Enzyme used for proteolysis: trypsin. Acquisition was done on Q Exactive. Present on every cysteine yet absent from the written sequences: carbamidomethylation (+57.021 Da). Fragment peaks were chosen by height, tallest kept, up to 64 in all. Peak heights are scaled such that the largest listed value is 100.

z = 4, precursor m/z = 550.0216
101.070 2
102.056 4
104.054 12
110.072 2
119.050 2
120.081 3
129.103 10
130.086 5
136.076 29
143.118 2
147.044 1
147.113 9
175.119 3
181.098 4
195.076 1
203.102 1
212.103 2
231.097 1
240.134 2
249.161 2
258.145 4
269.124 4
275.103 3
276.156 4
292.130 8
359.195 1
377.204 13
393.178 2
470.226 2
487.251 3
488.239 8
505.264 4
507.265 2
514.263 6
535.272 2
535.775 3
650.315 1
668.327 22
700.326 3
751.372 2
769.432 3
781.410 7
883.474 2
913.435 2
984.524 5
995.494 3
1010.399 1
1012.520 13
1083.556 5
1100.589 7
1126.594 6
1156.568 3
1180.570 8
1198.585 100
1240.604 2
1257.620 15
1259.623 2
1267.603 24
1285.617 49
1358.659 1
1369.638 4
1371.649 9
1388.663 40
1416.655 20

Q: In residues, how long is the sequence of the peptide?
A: It has 18 residues.

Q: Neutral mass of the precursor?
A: Mass (neutral) 2196.057 Da, computed as (m/z − 1.00728) × 4.

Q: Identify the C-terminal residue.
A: Lysine (K).

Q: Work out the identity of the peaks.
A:
101.070: imm Q
102.056: a1
104.054: imm M
129.103: y1-H2O
130.086: y1-NH3
136.076: imm Y
147.113: y1
203.102: int(TE-CO)
231.097: int(TE)
258.145: y2-H2O
269.124: b2-NH3
276.156: y2
292.130: int(YQ)
359.195: y3-H2O
377.204: y3
393.178: int(YQT)
487.251: y4-H2O
488.239: y4-NH3
505.264: y4
514.263: b4
650.315: y5-H2O
668.327: y5
700.326: b12-NH3++
769.432: b6
781.410: y6
883.474: b7
984.524: a8
995.494: b8-NH3
1012.520: b8
1083.556: b9
1180.570: b10-H2O
1198.585: b10
1257.620: a11
1267.603: b11-H2O
1285.617: b11
1388.663: a12
1416.655: b12

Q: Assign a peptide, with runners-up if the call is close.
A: ERVEVRNEADSMIYQTEK
Estimated confidence: 99%
Also possible: n/a

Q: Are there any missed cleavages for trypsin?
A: The enzyme failed to cut after R2 and R6, giving a count of 2.

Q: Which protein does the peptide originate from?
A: Chaperone protein DnaK (dnaK, A0AA87TFF2, Treponema medium), residues 524 to 541.

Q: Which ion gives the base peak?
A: m/z 1198.585 is labelled b10, which refers to the first 10 residues (ERVEVRNEAD), charge 1+.